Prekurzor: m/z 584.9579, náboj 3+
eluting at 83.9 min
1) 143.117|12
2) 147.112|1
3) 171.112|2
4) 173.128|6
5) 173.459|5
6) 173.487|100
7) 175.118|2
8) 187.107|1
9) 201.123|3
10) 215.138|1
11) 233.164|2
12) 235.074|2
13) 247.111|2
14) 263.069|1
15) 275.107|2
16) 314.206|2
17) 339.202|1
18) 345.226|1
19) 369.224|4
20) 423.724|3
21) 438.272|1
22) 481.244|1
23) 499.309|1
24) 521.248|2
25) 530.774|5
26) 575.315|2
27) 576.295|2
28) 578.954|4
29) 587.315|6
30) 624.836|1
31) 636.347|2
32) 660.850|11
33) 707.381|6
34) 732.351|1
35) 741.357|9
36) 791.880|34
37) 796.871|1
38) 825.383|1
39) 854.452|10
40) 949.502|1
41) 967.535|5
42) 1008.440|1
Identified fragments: {"175.118": "y_1", "345.226": "y_3", "575.315": "y_5", "423.724": "y_7 2+", "481.244": "y_8 2+", "530.774": "y_9 2+", "587.315": "y_10 2+", "660.850": "y_11 2+", "741.357": "y_12 2+", "791.880": "y_13 2+", "171.112": "b_2", "732.351": "y_12-H2O 2+", "143.117": "a_2", "578.954": "precursor-H2O 3+"}
Assignment: GITC[Carboxymethyl]FLVDRDTEGLR, near certain, 99%
PTMs: carboxymethylation on C4
Calculated mass: 1751.8512 Da
Mass error: +0.4 ppm
Matched intensity: 35%
Bond coverage: 10 of 14
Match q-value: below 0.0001
Measured neutral mass: 1751.852 Da
Order not shown by the fragments: G1-I2, R9-D10, T11-E12, G13-L14

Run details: This one is from Sus scrofa. Conditions of this sample: material: vocal fold; treatment: native (not decellularized). For digestion, trypsin was used. The instrument used was Orbitrap Fusion.